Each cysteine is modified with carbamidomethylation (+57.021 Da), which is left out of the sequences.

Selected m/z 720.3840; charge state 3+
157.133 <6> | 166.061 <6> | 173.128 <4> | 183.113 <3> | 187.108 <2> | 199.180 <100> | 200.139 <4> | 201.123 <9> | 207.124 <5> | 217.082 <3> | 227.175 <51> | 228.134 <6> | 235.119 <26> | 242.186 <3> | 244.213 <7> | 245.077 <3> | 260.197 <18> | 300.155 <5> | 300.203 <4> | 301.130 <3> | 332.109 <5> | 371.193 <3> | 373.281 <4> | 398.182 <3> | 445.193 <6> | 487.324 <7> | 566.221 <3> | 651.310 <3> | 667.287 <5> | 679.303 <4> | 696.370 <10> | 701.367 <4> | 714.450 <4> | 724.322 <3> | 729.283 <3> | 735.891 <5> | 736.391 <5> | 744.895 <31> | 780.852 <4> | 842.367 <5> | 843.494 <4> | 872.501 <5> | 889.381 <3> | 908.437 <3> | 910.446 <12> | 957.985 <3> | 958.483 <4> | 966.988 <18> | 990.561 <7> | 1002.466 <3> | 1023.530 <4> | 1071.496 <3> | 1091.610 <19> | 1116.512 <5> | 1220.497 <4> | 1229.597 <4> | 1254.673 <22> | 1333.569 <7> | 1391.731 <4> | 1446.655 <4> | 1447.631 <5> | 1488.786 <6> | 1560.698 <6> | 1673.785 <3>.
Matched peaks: 260.197 is y2; 373.281 is y3; 487.324 is y4; 714.450 is y6; 843.494 is y7; 990.561 is y8; 1091.610 is y9; 1254.673 is y10; 1391.731 is y11; 696.370 is y11^2+; 1488.786 is y12; 744.895 is y12^2+; 910.446 is y15^2+; 966.988 is y16^2+; 1023.530 is y17^2+; 227.175 is b2; 242.186 is y2-H2O; 735.891 is y12-H2O^2+; 957.985 is y16-H2O^2+; 958.483 is y16-NH3^2+; 199.180 is a2; 173.128 is int(LS-CO); 183.113 is int(LS-H2O); 200.139 is int(NI-CO); 201.123 is int(LS); 207.124 is int(PH-CO); 217.082 is int(SE); 228.134 is int(NI); 235.119 is int(PH); 245.077 is int(ED); 301.130 is int(HY); 332.109 is int(SED); 398.182 is int(PHY); 445.193 is int(LSED); 736.391 is y12-H2O^2+ 13C
Sequence: LLLSEDPHYTFENINILK [99%]
Modifications: none
Formula: C100H155N23O30
Intensity explained: 77%
Source protein: Uncharacterized protein (EHI_035430, C4LXX4)
Taxon: Entamoeba histolytica
Stretches of unproven order: S4-D6, N13-I14, L17-K18

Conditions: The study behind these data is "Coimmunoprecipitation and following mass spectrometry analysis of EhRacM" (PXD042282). organism=Entamoeba histolytica HM-1:IMSS. Conditions of this sample: strain: HM-1:IMSS; material: trophozoites; genotype: HA-EhRacM overexpression; treatment: DSP crosslinking; medium: BIS medium; extract: anti-HA co-immunoprecipitation eluate. Enzyme used for proteolysis: trypsin. The experiment used Orbitrap Fusion Lumos as its mass spectrometer.